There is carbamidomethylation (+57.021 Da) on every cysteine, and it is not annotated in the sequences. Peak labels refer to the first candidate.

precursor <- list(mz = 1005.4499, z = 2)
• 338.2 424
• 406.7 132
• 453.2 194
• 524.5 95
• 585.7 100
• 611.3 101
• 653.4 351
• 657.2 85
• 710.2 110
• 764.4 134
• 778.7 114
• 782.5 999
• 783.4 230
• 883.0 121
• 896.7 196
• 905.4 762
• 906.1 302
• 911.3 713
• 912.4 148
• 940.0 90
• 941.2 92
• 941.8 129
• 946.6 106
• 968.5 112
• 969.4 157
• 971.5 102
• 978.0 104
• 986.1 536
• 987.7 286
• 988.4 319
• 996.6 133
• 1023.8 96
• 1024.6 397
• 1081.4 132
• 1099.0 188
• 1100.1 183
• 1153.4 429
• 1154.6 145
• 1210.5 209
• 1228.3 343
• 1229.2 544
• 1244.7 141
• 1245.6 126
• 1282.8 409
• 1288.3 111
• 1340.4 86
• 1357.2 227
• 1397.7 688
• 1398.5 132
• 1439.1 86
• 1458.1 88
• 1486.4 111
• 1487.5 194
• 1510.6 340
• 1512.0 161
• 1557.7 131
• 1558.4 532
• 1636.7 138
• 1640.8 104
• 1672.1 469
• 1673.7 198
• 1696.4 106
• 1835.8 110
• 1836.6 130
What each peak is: [(338.2, "y2"), (453.2, "y3"), (653.4, "y5"), (710.2, "b7-H2O"), (764.4, "y6-H2O"), (782.5, "y6"), (783.4, "y6 M+1"), (905.4, "y15++"), (911.3, "y7"), (912.4, "y7 M+1"), (968.5, "b9-H2O"), (996.6, "precursor-H2O++"), (1024.6, "y8"), (1081.4, "b10-H2O"), (1153.4, "y9"), (1154.6, "y9 M+1"), (1210.5, "b11-H2O"), (1282.8, "y10"), (1397.7, "y11"), (1398.5, "y11 M+1"), (1486.4, "b13"), (1510.6, "y12"), (1557.7, "b14"), (1835.8, "b16")]
Putative peptide: AELGELDEELEEEADYR - 99%
PTMs: none; Monoisotopic mass: 2008.8749 Da; Backbone bonds with an ion: 13 of 16; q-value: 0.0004; Neutral mass: 2008.885 Da

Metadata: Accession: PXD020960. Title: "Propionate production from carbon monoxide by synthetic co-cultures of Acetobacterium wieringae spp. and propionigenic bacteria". The study covers Acetobacterium wieringae and Anaerotignum neopropionicum DSM 3847. Experimental condition: strain: Acetobacterium wieringae strain JM + Anaerotignum neopropionicum DSM 3847; material: cell pellet; treatment: carbon monoxide with 20 mM acetate; medium: basal medium with 1 mM formate, 0.1 g/L yeast extract, 20 mM acetate, CO/N2/CO2 (50:30:20) headspace; time: day 15; extract: SDS lysate, in-gel trypsin digest; fraction: gel slice 2. Proteolysis was carried out with trypsin. Fragment spectra were generated by CID and measured on LTQ Orbitrap. Fragment m/z values are accurate only to about 0.5.